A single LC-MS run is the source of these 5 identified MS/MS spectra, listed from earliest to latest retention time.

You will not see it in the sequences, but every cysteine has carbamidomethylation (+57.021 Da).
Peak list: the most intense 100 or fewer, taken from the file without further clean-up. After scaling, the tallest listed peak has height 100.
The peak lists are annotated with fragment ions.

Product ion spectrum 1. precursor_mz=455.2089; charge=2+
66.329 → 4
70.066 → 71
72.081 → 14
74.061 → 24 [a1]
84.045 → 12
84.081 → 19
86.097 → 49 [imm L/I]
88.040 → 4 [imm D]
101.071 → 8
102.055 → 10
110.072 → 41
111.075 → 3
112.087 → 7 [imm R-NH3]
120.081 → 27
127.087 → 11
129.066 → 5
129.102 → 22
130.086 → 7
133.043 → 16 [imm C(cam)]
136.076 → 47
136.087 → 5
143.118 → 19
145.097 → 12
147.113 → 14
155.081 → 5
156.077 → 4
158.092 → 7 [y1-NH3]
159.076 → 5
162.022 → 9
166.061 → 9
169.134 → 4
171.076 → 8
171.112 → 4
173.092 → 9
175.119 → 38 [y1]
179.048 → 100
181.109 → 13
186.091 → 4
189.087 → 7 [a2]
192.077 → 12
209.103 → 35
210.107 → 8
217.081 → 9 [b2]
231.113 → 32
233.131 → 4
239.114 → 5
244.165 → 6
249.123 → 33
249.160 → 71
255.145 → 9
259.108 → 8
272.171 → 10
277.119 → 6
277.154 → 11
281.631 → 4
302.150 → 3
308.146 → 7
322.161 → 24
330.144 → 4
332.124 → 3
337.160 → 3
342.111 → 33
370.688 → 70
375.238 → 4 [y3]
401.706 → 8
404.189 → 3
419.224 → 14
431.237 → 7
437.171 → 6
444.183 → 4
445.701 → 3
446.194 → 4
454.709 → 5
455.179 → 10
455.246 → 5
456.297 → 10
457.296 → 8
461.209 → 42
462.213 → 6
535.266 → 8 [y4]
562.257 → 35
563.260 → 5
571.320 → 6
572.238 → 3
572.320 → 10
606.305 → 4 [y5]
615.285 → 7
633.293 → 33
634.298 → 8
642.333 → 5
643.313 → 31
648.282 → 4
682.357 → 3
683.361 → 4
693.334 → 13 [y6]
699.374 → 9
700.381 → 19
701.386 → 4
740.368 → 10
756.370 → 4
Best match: TDSACSLR (confidence 90%)
Mods: only the fixed ones
Molecular formula: C34H60N12O15S
Taxon: Mus musculus
Order not fixed by the main ion series: T1-D2, S6-L7

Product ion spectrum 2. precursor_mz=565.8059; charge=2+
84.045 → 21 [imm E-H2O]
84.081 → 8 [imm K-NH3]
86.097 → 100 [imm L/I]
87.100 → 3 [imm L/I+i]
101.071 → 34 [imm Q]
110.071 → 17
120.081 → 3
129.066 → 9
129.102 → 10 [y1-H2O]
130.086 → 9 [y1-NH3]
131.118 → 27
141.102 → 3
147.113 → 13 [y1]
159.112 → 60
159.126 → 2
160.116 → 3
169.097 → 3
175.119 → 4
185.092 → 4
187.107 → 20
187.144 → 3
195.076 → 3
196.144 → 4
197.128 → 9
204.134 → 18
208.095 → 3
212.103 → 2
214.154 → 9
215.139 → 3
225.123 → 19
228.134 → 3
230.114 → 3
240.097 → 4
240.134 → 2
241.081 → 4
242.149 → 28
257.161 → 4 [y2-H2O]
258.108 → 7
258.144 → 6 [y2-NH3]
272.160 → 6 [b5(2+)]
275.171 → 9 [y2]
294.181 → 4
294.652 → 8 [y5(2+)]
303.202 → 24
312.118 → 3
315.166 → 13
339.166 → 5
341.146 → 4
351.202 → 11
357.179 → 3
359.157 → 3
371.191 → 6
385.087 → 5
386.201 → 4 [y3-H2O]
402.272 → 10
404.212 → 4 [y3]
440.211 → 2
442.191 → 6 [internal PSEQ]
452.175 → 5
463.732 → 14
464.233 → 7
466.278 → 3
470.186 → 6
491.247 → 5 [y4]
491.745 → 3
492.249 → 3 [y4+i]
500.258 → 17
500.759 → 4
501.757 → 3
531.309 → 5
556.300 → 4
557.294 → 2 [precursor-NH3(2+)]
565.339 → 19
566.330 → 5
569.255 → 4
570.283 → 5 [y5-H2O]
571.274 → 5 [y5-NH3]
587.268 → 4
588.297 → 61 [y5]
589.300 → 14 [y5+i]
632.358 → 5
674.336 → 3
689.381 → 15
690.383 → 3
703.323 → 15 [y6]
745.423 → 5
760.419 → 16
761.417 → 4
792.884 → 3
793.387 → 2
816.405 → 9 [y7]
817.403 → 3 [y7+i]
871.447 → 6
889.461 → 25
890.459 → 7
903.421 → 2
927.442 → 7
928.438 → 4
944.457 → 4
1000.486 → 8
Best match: KSVIDPSEQK (confidence 99%)
Mods: none
Molecular formula: C48H83N13O18
Taxon: Mus musculus
Order not fixed by the main ion series: K1-V3

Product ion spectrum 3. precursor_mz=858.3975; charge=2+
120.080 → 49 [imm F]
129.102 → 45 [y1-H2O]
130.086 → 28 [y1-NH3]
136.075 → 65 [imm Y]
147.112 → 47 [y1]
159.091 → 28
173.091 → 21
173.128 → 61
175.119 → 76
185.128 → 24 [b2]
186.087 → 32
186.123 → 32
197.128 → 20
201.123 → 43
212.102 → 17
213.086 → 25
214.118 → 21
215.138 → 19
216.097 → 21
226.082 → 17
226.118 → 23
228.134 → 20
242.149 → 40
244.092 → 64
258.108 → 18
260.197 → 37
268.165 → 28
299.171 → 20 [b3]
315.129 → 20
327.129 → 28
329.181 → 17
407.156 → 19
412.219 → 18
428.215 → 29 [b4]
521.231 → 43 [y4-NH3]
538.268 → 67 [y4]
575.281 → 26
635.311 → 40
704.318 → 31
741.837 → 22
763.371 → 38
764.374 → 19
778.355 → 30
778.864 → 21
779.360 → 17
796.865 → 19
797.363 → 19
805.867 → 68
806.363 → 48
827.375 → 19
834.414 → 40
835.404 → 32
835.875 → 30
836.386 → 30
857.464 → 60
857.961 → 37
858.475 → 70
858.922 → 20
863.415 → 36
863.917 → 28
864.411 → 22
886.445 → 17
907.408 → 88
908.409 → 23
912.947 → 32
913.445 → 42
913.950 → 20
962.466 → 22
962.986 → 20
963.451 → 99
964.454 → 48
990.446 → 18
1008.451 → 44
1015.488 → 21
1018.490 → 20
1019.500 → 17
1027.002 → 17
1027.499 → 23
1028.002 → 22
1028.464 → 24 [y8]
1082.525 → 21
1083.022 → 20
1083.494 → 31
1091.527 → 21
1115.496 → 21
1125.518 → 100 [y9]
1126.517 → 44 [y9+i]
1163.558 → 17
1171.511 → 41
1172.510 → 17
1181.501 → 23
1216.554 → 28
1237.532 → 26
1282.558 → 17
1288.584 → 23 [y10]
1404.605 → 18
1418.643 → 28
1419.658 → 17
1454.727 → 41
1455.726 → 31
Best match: IANEYPEDFVNYNK (confidence 99%)
Mods: none
Molecular formula: C78H110N18O26
Taxon: Mus musculus
Order not fixed by the main ion series: I1-A2, E7-V10, N11-N13

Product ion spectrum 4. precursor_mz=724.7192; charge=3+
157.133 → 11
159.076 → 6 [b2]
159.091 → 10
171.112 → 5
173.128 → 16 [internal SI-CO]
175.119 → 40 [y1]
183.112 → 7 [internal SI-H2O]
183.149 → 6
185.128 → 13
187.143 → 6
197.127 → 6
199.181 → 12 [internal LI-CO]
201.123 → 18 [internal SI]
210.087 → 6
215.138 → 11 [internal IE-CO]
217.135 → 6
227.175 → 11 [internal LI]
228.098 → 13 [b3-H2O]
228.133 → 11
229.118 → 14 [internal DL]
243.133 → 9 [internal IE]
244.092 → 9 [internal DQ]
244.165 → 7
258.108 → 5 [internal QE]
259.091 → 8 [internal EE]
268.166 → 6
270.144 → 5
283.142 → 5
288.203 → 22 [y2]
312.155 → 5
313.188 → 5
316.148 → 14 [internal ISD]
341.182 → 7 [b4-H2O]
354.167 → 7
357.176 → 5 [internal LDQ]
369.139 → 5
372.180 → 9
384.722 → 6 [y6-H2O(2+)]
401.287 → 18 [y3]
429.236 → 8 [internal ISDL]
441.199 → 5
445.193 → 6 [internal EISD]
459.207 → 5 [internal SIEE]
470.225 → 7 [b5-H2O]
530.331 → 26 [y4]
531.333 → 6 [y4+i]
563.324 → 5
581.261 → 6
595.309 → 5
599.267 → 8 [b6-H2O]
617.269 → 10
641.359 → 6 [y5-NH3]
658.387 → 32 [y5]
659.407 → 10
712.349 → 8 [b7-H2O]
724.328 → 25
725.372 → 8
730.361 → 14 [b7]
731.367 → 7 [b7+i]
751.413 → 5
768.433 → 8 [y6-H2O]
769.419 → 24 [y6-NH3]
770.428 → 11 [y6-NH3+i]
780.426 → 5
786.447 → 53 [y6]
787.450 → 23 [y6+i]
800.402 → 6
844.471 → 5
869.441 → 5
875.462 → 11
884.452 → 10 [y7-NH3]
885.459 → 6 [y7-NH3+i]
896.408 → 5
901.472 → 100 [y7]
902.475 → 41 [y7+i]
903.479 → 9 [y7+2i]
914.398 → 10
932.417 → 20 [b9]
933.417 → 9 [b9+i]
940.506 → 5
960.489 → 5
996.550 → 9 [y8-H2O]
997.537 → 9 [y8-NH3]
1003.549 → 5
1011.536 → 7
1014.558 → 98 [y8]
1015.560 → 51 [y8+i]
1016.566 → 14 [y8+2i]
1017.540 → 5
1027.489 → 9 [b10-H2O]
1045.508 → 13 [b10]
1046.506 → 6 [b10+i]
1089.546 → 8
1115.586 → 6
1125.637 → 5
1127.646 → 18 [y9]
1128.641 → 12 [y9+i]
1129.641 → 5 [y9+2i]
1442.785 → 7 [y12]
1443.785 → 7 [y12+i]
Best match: ASSIEEISDLILDQQELLR (confidence 99%)
Mods: none
Molecular formula: C93H158N24O35
Taxon: Mus musculus
Order not fixed by the main ion series: A1-S2, S3-I7, S8-D9

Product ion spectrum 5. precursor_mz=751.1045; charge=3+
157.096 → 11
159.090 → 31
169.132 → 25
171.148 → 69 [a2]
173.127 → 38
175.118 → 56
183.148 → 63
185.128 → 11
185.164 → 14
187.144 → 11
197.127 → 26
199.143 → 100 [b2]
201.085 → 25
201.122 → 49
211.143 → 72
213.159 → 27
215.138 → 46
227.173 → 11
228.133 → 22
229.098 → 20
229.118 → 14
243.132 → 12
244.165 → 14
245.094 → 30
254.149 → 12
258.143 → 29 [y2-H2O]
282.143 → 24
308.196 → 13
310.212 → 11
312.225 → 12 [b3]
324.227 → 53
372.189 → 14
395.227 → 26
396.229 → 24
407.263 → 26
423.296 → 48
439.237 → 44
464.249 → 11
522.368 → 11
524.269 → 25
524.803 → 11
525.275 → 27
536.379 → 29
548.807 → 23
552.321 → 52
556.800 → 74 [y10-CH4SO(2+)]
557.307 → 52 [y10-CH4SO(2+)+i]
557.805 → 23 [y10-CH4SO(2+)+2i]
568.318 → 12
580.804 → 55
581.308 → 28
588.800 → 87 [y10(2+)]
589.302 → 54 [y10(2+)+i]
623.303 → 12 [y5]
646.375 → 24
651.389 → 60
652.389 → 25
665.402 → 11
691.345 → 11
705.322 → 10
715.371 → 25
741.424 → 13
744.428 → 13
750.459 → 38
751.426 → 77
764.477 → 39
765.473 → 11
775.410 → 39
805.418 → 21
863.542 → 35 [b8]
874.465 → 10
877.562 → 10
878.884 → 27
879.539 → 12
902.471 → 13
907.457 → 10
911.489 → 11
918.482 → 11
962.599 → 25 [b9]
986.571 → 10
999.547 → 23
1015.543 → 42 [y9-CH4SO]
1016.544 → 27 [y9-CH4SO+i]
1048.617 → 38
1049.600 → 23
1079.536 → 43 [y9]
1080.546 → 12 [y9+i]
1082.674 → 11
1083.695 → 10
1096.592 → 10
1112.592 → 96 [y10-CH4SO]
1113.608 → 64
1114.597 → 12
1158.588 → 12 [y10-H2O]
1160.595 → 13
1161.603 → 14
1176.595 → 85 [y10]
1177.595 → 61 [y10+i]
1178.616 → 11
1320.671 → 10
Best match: VVLPMPILVLPPIVM(ox)SM(ox)LEK (confidence 90%)
Mods: oxidation on M15 and oxidation on M17
Molecular formula: C105H183N21O26S3
Taxon: Mus musculus
Order not fixed by the main ion series: P4-L8, P12-M15, S16-K20

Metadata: Organism(s): Mus musculus. Experimental condition: genotype: wild type. The peptides come from proteins digested with trypsin. The fragmentation method was HCD, and the measurements were made on Q Exactive Plus.